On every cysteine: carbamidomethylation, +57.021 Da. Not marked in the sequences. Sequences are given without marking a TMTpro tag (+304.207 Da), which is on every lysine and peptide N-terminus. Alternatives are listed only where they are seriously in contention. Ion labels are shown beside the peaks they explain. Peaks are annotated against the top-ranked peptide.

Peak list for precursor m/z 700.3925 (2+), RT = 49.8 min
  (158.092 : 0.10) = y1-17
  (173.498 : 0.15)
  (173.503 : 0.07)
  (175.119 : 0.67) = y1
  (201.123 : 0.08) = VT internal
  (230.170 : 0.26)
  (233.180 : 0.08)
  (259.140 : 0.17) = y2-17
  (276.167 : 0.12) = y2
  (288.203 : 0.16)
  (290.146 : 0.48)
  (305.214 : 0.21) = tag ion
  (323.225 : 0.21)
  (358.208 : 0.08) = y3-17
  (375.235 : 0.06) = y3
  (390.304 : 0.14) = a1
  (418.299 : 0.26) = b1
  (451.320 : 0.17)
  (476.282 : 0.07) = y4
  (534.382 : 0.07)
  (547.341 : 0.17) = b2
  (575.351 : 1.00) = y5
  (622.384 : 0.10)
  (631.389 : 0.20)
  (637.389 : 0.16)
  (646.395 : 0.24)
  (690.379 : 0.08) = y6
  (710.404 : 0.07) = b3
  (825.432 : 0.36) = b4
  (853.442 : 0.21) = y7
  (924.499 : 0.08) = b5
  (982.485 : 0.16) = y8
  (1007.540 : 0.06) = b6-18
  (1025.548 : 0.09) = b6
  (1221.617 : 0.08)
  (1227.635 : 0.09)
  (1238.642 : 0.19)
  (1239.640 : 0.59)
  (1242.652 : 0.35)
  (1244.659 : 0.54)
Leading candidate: LEYDVTVTR
Reliability: 0.99
Lower-ranked matches: n/a
Mods: only the fixed ones; Molecular formula: C56[13C]7H103N13[15N]2O20; Matched intensity: 50%; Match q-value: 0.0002; Protein match: Pleckstrin homology domain containing A5 (Plekha5, E9PTG5)

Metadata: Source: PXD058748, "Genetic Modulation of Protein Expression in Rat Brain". This sample is of Rattus norvegicus origin. Sample conditions: material: whole brain. Digestion of the proteins employed trypsin. Fragmentation by HCD; spectra measured on Orbitrap Fusion.